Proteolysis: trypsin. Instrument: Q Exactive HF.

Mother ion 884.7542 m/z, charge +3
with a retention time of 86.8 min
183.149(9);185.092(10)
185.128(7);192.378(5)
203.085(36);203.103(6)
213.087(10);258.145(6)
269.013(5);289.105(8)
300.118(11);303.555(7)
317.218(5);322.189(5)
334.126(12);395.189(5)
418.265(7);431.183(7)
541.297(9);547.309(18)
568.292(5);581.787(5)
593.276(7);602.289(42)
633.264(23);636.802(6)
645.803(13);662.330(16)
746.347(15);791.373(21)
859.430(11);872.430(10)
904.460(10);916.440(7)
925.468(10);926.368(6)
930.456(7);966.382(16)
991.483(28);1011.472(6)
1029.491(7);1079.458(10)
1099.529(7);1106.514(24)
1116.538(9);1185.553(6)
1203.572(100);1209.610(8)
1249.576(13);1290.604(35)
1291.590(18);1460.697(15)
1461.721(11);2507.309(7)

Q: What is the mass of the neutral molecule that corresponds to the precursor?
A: The value is 2651.241 Da, the product of (m/z − 1.00728) and 3.

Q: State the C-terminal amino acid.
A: Lysine [K].

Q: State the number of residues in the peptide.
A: 24 residues in total.

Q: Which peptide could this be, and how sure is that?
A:
1) MAMPSWFDIIGLSPDSLEDETGIK - 0.99

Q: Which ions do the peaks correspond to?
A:
  185.09 int. PS
  203.09 b2
  213.09 int. PD
  258.15 int. GLS
  300.12 int. SPD
  317.22 y3
  334.13 b3
  418.27 y4
  431.18 b4
  547.31 y5
  593.28 y11-H2O++
  602.29 y11++
  633.26 int. PSWFD
  636.80 y12-H2O++
  645.80 y12++
  662.33 y6
  746.35 int. PSWFDI
  791.37 y7
  904.46 y8
  966.38 b8
  991.48 y9
  1079.46 b9
  1106.51 y10
  1185.55 y11-H2O
  1203.57 y11
  1249.58 b11
  1290.60 y12
  1460.70 y14

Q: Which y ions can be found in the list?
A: y3, y4, y5, y6, y7, y8, y9, y10, y11, y12 and y14.

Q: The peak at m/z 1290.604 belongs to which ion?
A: What appears at m/z 1290.604 is y12, namely the last 12 residues (SPDSLEDETGIK), charge 1+.

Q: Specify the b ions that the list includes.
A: b2, b3, b4, b8, b9 and b11.

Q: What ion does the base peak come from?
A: At m/z 1203.572 the ion is y11, which denotes the last 11 residues (PDSLEDETGIK), charge 1+.